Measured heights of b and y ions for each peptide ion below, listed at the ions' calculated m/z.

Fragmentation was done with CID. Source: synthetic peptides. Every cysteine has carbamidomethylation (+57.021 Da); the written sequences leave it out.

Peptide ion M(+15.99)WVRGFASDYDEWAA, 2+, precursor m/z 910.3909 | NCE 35
{347.171, 2} y3 | {433.190, 1} b3 |
{589.292, 3} b4 | {646.313, 1} b5 |
{672.788, 2} b11^2 | {737.309, 16} b12^2 |
{743.833, 1} y13^2 | {754.304, 3} y6 |
{793.381, 8} b6 | {830.348, 65} b13^2 |
{864.419, 11} b7 | {865.867, 100} b14^2 |
{869.331, 3} y7 | {951.451, 5} b8 |
{956.363, 3} y8 | {1027.400, 3} y9 |
{1066.477, 6} b9 | {1229.541, 7} b10 |
{1231.490, 3} y11 | {1344.568, 4} b11 |
{1387.591, 2} y12 | {1473.610, 11} b12

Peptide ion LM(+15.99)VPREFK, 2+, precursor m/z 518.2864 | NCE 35
{147.113, 1} y1 | {261.127, 38} b2 |
{294.181, 59} y2 | {338.692, 3} y5^2 |
{360.195, 18} b3 | {371.699, 3} b6^2 |
{388.227, 7} y6^2 | {423.224, 1} y3 |
{445.234, 5} b7^2 | {457.248, 1} b4 |
{461.744, 23} y7^2 | {579.325, 3} y4 |
{613.349, 4} b5 | {676.378, 84} y5 |
{742.392, 100} b6 | {775.446, 68} y6 |
{889.460, 21} b7 | {922.482, 2} y7

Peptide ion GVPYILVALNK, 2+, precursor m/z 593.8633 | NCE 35
{261.156, 1} y2 | {374.240, 3} y3 |
{445.277, 4} y4 | {515.818, 100} y9^2 |
{530.297, 3} b5 | {544.345, 4} y5 |
{565.353, 2} y10^2 | {643.381, 3} b6 |
{657.429, 3} y6 | {742.450, 4} b7 |
{770.513, 2} y7 | {813.487, 2} b8 |
{926.571, 3} b9 | {1030.630, 4} y9